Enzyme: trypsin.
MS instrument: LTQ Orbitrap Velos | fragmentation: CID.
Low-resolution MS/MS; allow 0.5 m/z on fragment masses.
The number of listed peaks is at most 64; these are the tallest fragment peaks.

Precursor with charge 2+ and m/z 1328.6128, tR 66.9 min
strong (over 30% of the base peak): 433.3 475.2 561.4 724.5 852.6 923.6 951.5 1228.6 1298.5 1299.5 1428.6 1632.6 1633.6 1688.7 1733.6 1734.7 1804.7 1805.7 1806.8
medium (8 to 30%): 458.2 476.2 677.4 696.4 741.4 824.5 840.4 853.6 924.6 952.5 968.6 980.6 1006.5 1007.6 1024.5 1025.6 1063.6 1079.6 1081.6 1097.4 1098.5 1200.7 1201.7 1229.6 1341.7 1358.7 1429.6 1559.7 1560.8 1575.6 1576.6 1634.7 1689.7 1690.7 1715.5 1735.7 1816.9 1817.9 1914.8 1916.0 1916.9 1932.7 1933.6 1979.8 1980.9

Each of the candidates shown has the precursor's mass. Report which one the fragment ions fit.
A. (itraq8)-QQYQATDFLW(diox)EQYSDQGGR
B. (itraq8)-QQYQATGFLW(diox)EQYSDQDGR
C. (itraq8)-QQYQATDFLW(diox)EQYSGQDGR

Candidate B, (itraq8)-QQYQATGFLW(diox)EQYSDQDGR. Count of matched b and y ions: 10 for A, 24 for B and 11 for C.

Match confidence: probable, 90%
Matched peaks: b1 433.3, y4-17 458.2, y4 475.2, y4 iso1 476.2, b2 561.4, y6 677.4, a3 696.4, b3 724.5, a4 824.5, y7 840.4, b4 852.6, b4 iso1 853.6, b5 923.6, b5 iso1 924.6, y8 968.6, b6-18 1006.5, b6 1024.5, b6 iso1 1025.6, b7-18 1063.6, b7 1081.6, y9 1097.4, y9 iso1 1098.5, a8 1200.7, b8 1228.6, b8 iso1 1229.6, b9 1341.7, y11 1428.6, y11 iso1 1429.6, b10 1559.7, b10 iso1 1560.8, y12 1575.6, y13 1632.6, y13 iso1 1633.6, b11 1688.7, b11 iso1 1689.7, y14 1733.6, y14 iso1 1734.7, y15 1804.7, y15 iso1 1805.7, b12 1816.9, b12 iso1 1817.9, y16-18 1914.8, y16 1932.7, y16 iso1 1933.6, b13 1979.8, b13 iso1 1980.9